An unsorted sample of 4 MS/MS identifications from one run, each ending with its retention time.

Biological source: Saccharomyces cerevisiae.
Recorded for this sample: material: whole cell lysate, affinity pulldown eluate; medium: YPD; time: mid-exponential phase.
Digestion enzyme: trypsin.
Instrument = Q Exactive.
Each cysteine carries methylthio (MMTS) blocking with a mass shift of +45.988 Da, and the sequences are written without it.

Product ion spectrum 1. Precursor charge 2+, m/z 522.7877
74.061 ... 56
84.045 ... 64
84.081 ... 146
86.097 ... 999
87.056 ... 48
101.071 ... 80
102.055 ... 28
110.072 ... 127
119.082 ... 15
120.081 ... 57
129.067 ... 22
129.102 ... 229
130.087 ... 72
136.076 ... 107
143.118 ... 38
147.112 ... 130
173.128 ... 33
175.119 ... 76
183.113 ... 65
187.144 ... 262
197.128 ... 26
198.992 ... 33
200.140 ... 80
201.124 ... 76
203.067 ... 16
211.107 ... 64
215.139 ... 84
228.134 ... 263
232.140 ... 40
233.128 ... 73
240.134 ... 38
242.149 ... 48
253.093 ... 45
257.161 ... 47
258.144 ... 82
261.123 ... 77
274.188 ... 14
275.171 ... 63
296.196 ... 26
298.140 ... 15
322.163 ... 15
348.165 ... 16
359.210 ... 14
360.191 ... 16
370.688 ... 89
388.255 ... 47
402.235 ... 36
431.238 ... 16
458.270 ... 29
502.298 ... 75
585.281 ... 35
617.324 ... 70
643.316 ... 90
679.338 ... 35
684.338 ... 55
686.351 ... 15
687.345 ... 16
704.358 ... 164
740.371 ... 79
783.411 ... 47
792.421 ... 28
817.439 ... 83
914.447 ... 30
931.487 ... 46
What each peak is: 84.045 = imm(Q-NH3), 84.081 = imm(K-NH3), 86.097 = imm(L/I), 87.056 = imm(N), 101.071 = imm(Q), 129.102 = y1-H2O, 130.087 = y1-NH3, 147.112 = y1, 173.128 = int IS-CO, 183.113 = int IS-H2O, 200.140 = a2, 201.124 = int IS, 203.067 = int SN(deam), 211.107 = b2-NH3, 228.134 = b2, 242.149 = int LQ, 257.161 = y2-H2O, 258.144 = y2-NH3, 275.171 = y2, 388.255 = y3, 502.298 = y4, 617.324 = y5, 686.351 = y6-H2O, 704.358 = y6, 817.439 = y7, 931.487 = y8
Best match: INISN(deam)NLQK (0.95)
Recorded at 53.0 min

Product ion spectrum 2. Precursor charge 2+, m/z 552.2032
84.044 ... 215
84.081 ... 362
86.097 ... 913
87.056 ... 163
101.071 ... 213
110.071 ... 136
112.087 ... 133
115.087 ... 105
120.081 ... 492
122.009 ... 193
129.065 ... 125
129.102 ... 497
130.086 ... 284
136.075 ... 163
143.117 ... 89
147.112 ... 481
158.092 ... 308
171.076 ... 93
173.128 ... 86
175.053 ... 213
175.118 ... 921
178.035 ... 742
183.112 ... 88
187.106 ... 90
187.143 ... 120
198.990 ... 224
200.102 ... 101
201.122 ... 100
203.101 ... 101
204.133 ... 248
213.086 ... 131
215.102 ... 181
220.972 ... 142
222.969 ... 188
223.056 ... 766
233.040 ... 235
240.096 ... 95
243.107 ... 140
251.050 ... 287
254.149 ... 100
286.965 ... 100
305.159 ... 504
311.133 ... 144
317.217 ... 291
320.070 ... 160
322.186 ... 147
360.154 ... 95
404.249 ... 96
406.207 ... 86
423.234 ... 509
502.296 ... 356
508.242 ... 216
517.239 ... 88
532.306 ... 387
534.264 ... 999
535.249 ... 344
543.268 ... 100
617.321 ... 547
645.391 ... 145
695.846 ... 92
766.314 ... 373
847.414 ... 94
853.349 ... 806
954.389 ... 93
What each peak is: 84.044 = imm(Q-NH3), 84.081 = imm(K-NH3), 86.097 = imm(L/I), 101.071 = imm(Q), 122.009 = a1, 129.102 = y1-H2O, 130.086 = y1-NH3, 147.112 = y1, 223.056 = a2, 233.040 = b2-H2O, 243.107 = int GQG, 251.050 = b2, 317.217 = y3, 320.070 = b3-H2O, 502.296 = y5, 617.321 = y6, 766.314 = y7, 853.349 = y8, 954.389 = y9
Best match: CTSCN(deam)GQGIK (0.99)
Recorded at 52.5 min

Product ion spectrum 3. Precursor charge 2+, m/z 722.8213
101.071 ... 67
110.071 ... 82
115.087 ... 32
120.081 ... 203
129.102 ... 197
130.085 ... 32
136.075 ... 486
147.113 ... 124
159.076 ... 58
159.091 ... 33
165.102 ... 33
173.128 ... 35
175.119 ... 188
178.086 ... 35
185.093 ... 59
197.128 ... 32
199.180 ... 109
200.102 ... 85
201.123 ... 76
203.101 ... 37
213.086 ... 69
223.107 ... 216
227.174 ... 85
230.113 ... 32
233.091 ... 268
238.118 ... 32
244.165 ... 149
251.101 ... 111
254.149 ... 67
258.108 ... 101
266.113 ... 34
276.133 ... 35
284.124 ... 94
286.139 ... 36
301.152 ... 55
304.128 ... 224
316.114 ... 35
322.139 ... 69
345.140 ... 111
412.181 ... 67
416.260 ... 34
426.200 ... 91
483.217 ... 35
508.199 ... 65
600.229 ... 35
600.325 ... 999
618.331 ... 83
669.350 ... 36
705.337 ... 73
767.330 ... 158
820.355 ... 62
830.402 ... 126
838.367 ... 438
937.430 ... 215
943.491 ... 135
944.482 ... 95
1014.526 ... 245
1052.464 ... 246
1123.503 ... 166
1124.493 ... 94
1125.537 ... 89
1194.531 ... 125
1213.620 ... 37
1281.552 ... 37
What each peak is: 136.075 = imm(Y), 159.076 = int SA, 159.091 = imm(W), 175.119 = y1, 223.107 = a2, 230.113 = int SAA, 233.091 = b2-H2O, 251.101 = b2, 258.108 = int AAD, 286.139 = int ADV, 304.128 = b3-H2O, 322.139 = b3, 345.140 = int SAAD, 416.260 = y4, 508.199 = b5, 618.331 = y5, 767.330 = y6, 838.367 = y7, 937.430 = y8, 1052.464 = y9, 1123.503 = y10, 1194.531 = y11, 1281.552 = y12
Best match: YSAADVACW(ox)GALR (0.90)
Recorded at 111.2 min

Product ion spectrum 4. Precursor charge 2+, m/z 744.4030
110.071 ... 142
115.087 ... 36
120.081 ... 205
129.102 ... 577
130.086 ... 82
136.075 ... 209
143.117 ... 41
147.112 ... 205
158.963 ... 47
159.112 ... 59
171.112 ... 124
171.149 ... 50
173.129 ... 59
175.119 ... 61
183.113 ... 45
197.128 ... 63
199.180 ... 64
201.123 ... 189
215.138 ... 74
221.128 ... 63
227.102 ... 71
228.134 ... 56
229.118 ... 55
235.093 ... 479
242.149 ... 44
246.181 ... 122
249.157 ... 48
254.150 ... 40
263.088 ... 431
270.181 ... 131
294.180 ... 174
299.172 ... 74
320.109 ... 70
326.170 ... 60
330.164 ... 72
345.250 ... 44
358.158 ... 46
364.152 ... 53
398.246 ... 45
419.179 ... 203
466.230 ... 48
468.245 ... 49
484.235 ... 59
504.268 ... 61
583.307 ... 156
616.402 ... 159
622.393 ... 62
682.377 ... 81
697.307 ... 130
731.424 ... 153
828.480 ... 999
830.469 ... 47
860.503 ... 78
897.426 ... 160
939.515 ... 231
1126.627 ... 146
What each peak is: 129.102 = y1-H2O, 130.086 = y1-NH3, 143.117 = int GL-CO, 147.112 = y1, 171.112 = int GL, 197.128 = int TI-H2O, 215.138 = int TI, 235.093 = a2, 242.149 = int LQ, 246.181 = y2, 263.088 = b2, 270.181 = int IVG, 299.172 = int GLQ, 345.250 = y3, 419.179 = b4, 583.307 = int PN(deam)GTIV, 616.402 = y6, 731.424 = y7, 828.480 = y8, 939.515 = y9-NH3
Best match: CIVGLQPN(deam)GTIVVK (0.99)
Recorded at 123.1 min